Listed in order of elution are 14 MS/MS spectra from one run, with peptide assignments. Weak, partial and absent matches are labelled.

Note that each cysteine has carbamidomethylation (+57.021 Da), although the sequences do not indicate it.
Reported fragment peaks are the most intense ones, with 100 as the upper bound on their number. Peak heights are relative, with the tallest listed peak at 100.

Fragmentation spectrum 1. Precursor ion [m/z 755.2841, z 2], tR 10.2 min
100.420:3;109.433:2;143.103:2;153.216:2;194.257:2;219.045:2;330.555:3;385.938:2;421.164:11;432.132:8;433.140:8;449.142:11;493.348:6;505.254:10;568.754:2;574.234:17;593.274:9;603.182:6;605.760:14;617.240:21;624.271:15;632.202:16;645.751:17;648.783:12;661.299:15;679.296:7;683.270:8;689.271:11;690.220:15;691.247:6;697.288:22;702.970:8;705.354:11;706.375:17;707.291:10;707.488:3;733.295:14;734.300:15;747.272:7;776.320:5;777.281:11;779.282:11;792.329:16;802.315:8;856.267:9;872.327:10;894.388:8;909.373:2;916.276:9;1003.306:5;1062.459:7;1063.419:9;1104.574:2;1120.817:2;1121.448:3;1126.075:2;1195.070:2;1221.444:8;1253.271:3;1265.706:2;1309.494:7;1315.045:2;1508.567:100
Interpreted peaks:
777.281,y7
1221.444,y12
449.142,b4
733.295,b8
679.296,y7-H3PO4
605.760,y13-H3PO4++
645.751,y13-H2O++
689.271,y14-H2O++
603.182,b7-NH3
802.315,b9-H2O
1063.419,b12-H2O
Peptide candidates: {"NSSCGGGISSSSS[Phospho]SR": "15%", "NSSCGGGISSS[Phospho]SSSR": "15%", "NSSCGGGISSSSSS[Phospho]R": "15%", "NSSCGGGISSSS[Phospho]SSR": "15%"}
The peaks do not settle the modification site.

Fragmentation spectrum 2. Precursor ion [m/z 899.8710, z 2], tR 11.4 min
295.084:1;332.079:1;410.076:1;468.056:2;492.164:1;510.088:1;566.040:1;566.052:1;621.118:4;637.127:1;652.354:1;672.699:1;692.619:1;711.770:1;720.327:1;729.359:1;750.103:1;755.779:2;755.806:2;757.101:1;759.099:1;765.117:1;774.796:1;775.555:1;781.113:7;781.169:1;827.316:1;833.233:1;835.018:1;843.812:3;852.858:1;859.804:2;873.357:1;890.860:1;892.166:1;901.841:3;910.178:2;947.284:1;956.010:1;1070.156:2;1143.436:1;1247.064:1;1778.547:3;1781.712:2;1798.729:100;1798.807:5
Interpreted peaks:
774.796,y12++
652.354,b6
890.860,precursor-H2O++
1798.729,precursor
Peptide candidates: {"IHSGEKPY[Phospho]ECPNCK": "55%"}

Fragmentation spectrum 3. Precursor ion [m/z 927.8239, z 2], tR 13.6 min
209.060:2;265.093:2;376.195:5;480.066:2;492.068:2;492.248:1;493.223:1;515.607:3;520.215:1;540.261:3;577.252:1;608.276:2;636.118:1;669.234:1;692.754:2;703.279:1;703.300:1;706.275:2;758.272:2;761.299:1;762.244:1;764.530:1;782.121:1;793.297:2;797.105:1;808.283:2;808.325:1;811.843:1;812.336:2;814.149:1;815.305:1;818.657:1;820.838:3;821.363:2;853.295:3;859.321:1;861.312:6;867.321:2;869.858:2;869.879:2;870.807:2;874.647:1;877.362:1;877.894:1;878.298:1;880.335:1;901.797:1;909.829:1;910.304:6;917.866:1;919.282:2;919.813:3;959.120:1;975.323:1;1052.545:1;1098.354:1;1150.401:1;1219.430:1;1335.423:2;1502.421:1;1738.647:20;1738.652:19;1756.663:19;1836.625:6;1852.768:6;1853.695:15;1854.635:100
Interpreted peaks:
376.195,y4
793.297,y7 +SSY[Phospho]
880.335,y8 +S
1335.423,y13
870.807,y17++
520.215,b5
808.325,b9
975.323,b10 +S[Phospho]
703.279,b8-H2O
1854.635,precursor
Peptide candidates: {"NQGGYGGSSS[Phospho]SSSY[Phospho]GSGR": "25%", "NQGGYGGSSS[Phospho]SSS[Phospho]YGSGR": "15%", "NQGGYGGS[Phospho]SSSSSY[Phospho]GSGR": "10%", "NQGGYGGS[Phospho]SSSSS[Phospho]YGSGR": "10%"}
The peaks do not settle the modification site.

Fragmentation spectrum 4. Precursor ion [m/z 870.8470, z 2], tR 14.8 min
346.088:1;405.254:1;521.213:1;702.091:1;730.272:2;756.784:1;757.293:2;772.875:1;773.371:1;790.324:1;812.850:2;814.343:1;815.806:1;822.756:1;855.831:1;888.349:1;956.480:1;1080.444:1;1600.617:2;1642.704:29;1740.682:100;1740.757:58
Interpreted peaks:
730.272,y6
888.349,y8 +SA
756.784,y13++
1080.444,b10-H3PO4
1740.682,precursor
757.293,y13++ iso1
Peptide candidates: {"LDS[Phospho]DRVSSAS[Phospho]STAER": "35%", "LDSDRVSS[Phospho]AS[Phospho]STAER": "10%", "LDSDRVS[Phospho]SAS[Phospho]STAER": "10%", "LDS[Phospho]DRVSSASS[Phospho]TAER": "10%"}
The peaks do not settle the modification site.

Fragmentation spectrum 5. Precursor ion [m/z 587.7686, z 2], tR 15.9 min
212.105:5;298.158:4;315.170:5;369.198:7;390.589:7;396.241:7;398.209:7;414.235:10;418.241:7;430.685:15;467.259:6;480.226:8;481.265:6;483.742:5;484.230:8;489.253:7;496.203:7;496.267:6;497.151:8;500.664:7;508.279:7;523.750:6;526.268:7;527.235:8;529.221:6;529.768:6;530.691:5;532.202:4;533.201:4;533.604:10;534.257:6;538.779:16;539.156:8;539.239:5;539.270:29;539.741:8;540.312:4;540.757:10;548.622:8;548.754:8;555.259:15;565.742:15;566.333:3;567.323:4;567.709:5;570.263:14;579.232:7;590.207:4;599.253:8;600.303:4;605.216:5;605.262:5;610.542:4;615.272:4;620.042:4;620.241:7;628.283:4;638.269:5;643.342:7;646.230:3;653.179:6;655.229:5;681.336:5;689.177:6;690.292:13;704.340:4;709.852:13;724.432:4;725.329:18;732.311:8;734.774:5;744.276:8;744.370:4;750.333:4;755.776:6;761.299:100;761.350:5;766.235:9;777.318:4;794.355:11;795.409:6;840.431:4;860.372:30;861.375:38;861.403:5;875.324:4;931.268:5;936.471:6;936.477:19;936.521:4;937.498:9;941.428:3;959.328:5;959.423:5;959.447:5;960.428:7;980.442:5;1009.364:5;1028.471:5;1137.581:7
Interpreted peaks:
761.299,y7
860.372,y8 +V
430.685,y8++
959.423,y9 +V
480.226,y9++
315.170,b3 +NTV
414.235,b4 +V
643.342,b7 +ATG
744.276,y7-NH3
941.428,y9-H2O
467.259,b5-H2O
538.779,precursor-H3PO4++
Peptide candidates: {"NTVVATGGY[Phospho]GR": "90%"}

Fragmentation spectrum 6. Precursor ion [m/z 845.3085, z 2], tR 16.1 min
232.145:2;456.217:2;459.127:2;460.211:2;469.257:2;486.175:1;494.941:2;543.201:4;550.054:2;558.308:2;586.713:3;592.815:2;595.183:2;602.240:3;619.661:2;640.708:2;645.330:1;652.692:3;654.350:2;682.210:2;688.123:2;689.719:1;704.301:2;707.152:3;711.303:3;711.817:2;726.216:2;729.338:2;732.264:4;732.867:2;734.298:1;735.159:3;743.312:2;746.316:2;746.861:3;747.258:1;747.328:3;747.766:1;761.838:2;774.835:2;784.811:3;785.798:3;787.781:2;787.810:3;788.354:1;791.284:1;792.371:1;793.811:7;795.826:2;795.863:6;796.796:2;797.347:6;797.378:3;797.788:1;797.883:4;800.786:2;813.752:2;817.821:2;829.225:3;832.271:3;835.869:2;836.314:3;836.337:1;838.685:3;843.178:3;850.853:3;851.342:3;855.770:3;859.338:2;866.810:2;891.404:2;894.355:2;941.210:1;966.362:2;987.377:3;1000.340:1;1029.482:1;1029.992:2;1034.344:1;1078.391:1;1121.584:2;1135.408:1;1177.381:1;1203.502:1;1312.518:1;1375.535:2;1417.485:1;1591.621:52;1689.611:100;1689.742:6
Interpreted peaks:
232.145,y2 +GR
486.175,y4 +SS[Phospho]
543.201,y5 +G
743.312,y7 +SL
987.377,y9 +ED
832.271,b6
1034.344,b8 +DS
558.308,y6-H3PO4
645.330,y7-H3PO4
732.264,y13-H3PO4++
734.298,b6-H3PO4
836.314,precursor-H2O++
1689.611,precursor
Peptide candidates: {"KYES[Phospho]DEDSLGSS[Phospho]GR": "35%", "KYES[Phospho]DEDSLGS[Phospho]SGR": "30%", "KY[Phospho]ESDEDSLGSS[Phospho]GR": "15%", "KY[Phospho]ESDEDSLGS[Phospho]SGR": "10%"}
The peaks do not settle the modification site.

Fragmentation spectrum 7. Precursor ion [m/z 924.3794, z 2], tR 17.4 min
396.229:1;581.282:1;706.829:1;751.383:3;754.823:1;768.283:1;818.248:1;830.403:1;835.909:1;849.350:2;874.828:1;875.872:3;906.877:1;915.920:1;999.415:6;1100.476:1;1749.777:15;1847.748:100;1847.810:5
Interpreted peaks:
581.282,y5
999.415,y9
768.283,y15++
874.828,y18++ +AAA
849.350,b10
1100.476,b13 +PPG
754.823,y16-H3PO4++
751.383,b10-H3PO4
1847.748,precursor
Peptide candidates: {"VAAAAGSGPS[Phospho]PPGS[Phospho]PGHDR": "70%", "VAAAAGS[Phospho]GPSPPGS[Phospho]PGHDR": "20%"}
The peaks do not settle the modification site.

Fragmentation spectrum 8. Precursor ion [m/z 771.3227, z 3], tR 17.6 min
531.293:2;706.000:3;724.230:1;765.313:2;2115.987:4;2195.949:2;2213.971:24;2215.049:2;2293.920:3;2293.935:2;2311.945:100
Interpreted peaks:
531.293,y5
724.230,b6-H3PO4
765.313,precursor-H2O+++
2311.945,precursor
Peptide candidates: {"RDS[Phospho]SES[Phospho]QLASTESDKPTTGR": "10%", "RDSS[Phospho]ES[Phospho]QLASTESDKPTTGR": "10%", "RDS[Phospho]S[Phospho]ESQLASTESDKPTTGR": "5%", "RDSS[Phospho]ESQLASTES[Phospho]DKPTTGR": "5%"}
The peaks do not settle the modification site.

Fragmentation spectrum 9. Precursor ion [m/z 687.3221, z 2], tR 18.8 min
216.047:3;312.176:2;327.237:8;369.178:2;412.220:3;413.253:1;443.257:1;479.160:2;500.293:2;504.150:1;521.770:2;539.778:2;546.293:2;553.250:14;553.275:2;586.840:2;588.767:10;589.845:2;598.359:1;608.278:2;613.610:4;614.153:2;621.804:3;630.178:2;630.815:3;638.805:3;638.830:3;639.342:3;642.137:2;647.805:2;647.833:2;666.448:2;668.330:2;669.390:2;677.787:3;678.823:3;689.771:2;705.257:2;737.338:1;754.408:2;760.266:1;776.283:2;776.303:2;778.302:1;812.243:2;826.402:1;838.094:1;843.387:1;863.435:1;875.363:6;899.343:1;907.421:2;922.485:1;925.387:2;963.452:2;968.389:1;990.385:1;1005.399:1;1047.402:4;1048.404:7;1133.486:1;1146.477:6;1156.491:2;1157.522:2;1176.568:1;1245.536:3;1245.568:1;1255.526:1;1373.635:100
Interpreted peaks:
705.257,y5
776.283,y6 +A
875.363,y7 +V
990.385,y8 +D
1047.402,y9 +G
1146.477,y10 +V
1245.536,y11 +V
327.237,b3 +KVV
598.359,b6 +GDV
669.390,b7 +A
1156.491,b10 +Y[Phospho]DE
1373.635,precursor
Peptide candidates: {"KVVGDVAY[Phospho]DEAK": "90%"}

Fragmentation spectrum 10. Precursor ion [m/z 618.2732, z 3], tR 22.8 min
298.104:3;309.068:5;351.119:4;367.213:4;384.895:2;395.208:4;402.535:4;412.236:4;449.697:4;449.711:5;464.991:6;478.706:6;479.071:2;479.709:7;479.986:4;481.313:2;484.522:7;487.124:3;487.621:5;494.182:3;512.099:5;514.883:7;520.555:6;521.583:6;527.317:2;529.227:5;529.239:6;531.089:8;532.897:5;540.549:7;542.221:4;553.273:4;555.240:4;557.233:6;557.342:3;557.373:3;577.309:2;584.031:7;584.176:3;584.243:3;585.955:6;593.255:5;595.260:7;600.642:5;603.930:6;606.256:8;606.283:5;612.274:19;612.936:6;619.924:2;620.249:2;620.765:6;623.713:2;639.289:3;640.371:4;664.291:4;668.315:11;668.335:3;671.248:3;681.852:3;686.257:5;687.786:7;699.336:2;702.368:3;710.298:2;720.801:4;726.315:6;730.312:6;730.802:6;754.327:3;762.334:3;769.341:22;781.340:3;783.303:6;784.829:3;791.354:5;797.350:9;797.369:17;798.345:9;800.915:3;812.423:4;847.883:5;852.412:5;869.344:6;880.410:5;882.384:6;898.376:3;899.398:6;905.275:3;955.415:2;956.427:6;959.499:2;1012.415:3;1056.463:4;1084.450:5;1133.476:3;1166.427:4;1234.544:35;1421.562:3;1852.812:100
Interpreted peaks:
769.341,y5
898.376,y6 +E
449.697,y6++
955.415,y7 +G
1056.463,y8 +T
593.255,y9++ +E
798.345,y12++ +HCL
847.883,y13++ +V
395.208,b4
555.240,b5 +C
668.315,b6 +L
797.369,b7 +E
449.711,b8++ +T
783.303,b13++
584.243,y9-H2O++
720.801,y11-H2O++
882.384,y14-H2O++
880.410,b8-H2O
367.213,a4
612.274,precursor-H2O+++
1852.812,precursor
Peptide candidates: {"ASVHCLETGEY[Phospho]THIR": "98%"}

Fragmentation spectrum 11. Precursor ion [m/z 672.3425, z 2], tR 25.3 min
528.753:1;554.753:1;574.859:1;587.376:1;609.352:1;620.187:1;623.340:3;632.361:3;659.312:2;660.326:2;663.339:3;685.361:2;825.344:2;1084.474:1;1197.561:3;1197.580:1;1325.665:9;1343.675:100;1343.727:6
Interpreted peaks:
659.312,y5
685.361,b6
1084.474,b9 +Y[Phospho]GV
1197.561,b10 +L
623.340,precursor-H3PO4++
663.339,precursor-H2O++
1343.675,precursor
Peptide candidates: {"RTIAQDY[Phospho]GVLK": "90%"}

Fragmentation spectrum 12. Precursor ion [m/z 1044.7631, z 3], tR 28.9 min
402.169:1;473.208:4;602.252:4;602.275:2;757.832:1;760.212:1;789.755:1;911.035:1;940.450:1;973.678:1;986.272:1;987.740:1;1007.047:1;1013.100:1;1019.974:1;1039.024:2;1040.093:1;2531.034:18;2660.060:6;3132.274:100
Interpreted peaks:
2531.034,y21
2660.060,y22 +E
911.035,y23+++ +A
402.169,b3 +[Acetyl]-MEV
473.208,b4 +A
602.252,b5 +E
3132.274,precursor
Peptide candidates: {"[Acetyl]-MEVAEPSS[Phospho]PTEEEEEEEEHSAEPRPR": "30%", "[Acetyl]-MEVAEPSSPTEEEEEEEEHS[Phospho]AEPRPR": "15%", "[Acetyl]-MEVAEPS[Phospho]SPTEEEEEEEEHSAEPRPR": "10%", "[Acetyl]-MEVAEPSSPT[Phospho]EEEEEEEEHSAEPRPR": "5%"}
The peaks do not settle the modification site.

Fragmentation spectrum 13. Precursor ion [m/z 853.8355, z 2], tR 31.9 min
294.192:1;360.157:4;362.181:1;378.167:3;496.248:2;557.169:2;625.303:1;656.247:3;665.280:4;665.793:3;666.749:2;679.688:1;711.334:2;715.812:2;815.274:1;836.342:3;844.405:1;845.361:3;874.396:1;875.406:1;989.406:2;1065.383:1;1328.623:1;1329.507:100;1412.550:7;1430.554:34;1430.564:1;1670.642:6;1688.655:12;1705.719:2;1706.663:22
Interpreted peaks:
711.334,y6
874.396,y7 +Y
1329.507,y10 +PY[Phospho]D
1430.554,y11 +T
378.167,b3 +EFT
656.247,y10-H2O++
1412.550,y11-H2O
360.157,b3-H2O
815.274,b6-H2O
1706.663,precursor
557.169,int. TPY[Phospho]D
Peptide candidates: {"EFTPY[Phospho]DYSQSDFK": "99%"}

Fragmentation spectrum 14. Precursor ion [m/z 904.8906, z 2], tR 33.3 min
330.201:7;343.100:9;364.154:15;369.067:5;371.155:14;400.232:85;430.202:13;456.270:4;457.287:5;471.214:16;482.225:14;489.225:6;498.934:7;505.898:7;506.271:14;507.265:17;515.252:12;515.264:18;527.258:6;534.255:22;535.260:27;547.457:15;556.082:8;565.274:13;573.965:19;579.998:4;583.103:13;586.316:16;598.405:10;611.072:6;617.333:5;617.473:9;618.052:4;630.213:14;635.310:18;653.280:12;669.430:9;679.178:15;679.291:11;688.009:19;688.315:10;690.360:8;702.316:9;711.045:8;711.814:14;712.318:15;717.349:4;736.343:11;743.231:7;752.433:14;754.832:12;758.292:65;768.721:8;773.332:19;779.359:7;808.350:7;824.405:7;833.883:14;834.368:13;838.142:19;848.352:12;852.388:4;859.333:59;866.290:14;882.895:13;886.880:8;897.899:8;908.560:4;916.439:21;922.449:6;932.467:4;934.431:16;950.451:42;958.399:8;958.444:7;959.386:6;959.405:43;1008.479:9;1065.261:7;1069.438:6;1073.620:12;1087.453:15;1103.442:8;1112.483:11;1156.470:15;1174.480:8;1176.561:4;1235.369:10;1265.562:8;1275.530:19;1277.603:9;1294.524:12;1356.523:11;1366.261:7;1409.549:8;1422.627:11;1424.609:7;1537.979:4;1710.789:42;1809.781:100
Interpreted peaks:
400.232,y4
515.252,y5 +D
758.292,y6 +Y[Phospho]
859.333,y7 +T
958.399,y8 +V
1087.453,y9 +E
1174.480,y10 +S
1275.530,y11 +T
711.814,y12++ +F
534.255,b5
635.310,b6 +T
950.451,b9 +SEV
1294.524,b11 +TY[Phospho]
1409.549,b12 +D
1069.438,y9-H2O
1156.470,y10-H2O
922.449,a9
364.154,int. TDF
712.318,y12++ iso1
Peptide candidates: {"AVTDFTSEVTY[Phospho]DPAGR": "99%"}

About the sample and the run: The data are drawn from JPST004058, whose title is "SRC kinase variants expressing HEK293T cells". Sample organism: Homo sapiens. Sample conditions: strain: HEK293T; material: cell lysate; extract: TiO2 phosphopeptide enrichment. Peptides were produced with trypsin as the protease.